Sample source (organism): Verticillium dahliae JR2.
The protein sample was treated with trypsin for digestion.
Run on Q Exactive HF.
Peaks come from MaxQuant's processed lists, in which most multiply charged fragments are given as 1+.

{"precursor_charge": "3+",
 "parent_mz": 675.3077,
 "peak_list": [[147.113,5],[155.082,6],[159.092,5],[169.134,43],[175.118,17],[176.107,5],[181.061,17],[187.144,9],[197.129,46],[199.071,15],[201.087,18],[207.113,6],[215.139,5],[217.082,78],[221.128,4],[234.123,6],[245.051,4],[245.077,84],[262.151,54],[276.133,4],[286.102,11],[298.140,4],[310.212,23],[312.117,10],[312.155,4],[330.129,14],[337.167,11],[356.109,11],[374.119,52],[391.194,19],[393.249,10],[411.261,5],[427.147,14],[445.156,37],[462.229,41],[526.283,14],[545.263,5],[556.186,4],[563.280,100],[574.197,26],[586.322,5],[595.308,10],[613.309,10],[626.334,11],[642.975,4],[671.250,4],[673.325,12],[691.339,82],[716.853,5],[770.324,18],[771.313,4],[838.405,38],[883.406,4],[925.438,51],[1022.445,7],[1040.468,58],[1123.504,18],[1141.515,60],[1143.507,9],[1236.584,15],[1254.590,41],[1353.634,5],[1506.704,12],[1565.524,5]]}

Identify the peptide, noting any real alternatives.
#1 DEEAEPVLTDSFQTAESR	almost certain, 99%

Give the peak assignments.
  169.134 int. PV-CO
  175.118 y1
  187.144 int. LT-CO
  197.129 int. PV
  201.087 int. EA
  215.139 int. LT
  217.082 a2
  245.077 b2
  262.151 y2
  276.133 int. FQ
  298.140 int. AEP
  310.212 int. PVL
  312.117 int. EEA-H2O
  330.129 int. EEA
  337.167 y6-H2O(2+)
  356.109 b3-H2O
  374.119 b3
  391.194 y3
  411.261 int. PVLT
  427.147 b4-H2O
  445.156 b4
  462.229 y4
  545.263 y5-H2O
  556.186 b5-H2O
  563.280 y5
  574.197 b5
  671.250 b6
  673.325 y6-H2O
  691.339 y6
  716.853 y13-H2O(2+)
  770.324 b7
  838.405 y7
  883.406 b8
  925.438 y8
  1022.445 y9-H2O
  1040.468 y9
  1123.504 y10-H2O
  1141.515 y10
  1236.584 y11-H2O
  1254.590 y11

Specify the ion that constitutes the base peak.
Peak at m/z 563.280, assigned y5: the last 5 residues (TAESR), charge 1+.

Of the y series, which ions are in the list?
y1, y2, y3, y4, y5, y6, y7, y8, y9, y10 and y11.

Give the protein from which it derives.
ATP-dependent RNA helicase DOB1 (BJF96_g3877, A0AA44WN79), residues 97 to 114; the same sequence is also encoded elsewhere (other genes: 1).